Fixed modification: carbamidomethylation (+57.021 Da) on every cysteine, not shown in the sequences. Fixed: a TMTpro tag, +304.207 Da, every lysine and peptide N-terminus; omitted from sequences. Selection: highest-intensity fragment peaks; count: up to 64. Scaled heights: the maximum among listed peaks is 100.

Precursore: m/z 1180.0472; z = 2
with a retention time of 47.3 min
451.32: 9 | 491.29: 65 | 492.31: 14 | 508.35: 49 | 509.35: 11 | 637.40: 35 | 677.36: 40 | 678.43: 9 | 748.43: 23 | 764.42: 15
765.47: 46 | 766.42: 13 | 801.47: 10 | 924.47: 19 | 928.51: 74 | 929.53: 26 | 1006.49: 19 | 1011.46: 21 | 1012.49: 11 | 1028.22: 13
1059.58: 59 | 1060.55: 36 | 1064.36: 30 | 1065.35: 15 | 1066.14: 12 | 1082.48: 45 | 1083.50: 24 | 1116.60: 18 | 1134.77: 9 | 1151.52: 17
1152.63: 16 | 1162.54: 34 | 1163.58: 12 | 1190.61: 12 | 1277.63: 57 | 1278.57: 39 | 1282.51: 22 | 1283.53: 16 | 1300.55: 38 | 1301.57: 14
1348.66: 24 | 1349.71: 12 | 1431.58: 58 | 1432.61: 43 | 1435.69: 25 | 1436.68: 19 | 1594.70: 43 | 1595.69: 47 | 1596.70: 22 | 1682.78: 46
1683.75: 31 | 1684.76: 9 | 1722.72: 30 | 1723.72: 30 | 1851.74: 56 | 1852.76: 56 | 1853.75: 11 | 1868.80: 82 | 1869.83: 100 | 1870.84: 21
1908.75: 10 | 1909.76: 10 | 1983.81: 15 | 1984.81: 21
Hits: {"ADGESCSASMMYQEGK": "99%"}
Modifications: only the fixed ones
Theoretical neutral mass: 2358.0787 Da
Error: +0.5 ppm
Share of listed intensity explained: 88%
Cleavages seen: 14 of 15
From protein: Antithrombin-III (SERPINC1, P01008)
Protein's organism: Homo sapiens
Observed mass: 2358.080 Da
Annotation: 451.32: y1 | 491.29: b2 | 492.31: b2 isotope | 508.35: y2 | 509.35: y2 isotope | 637.40: y3 | 677.36: b4 | 678.43: b4 isotope | 748.43: y4-17 | 764.42: b5 | 765.47: y4 | 766.42: y4 isotope | 924.47: b6 | 928.51: y5 | 929.53: y5 isotope | 1011.46: b7 | 1012.49: b7 isotope | 1059.58: y6 | 1060.55: y6 isotope | 1082.48: b8 | 1083.50: b8 isotope | 1151.52: b9-18 | 1190.61: y7 | 1277.63: y8 | 1278.57: y8 isotope | 1282.51: b10-18 | 1283.53: b10-18 isotope | 1300.55: b10 | 1301.57: b10 isotope | 1348.66: y9 | 1349.71: y9 isotope | 1431.58: b11 | 1432.61: b11 isotope | 1435.69: y10 | 1436.68: y10 isotope | 1594.70: b12 | 1595.69: y11 | 1596.70: y11 isotope | 1682.78: y12 | 1683.75: y12 isotope | 1722.72: b13 | 1723.72: b13 isotope | 1851.74: b14 | 1852.76: b14 isotope | 1868.80: y14 | 1869.83: y14 isotope | 1908.75: b15 | 1909.76: b15 isotope | 1983.81: y15 | 1984.81: y15 isotope

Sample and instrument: Sample species: Homo sapiens. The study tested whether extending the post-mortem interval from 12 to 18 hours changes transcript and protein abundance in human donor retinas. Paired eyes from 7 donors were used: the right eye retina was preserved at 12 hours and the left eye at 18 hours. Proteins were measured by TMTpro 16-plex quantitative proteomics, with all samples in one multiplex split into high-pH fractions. Conditions of this sample: material: retina (macular punch inferior to fovea); mixed in multiplex: post-mortem interval 12 h and 18 h, 7 donors; fraction: high pH fraction 21% acetonitrile. The peptides result from digestion with trypsin. For these measurements the instrument was Orbitrap Eclipse and fragmentation was done by CID. Fragment masses are of low resolution, good to about 0.5 m/z.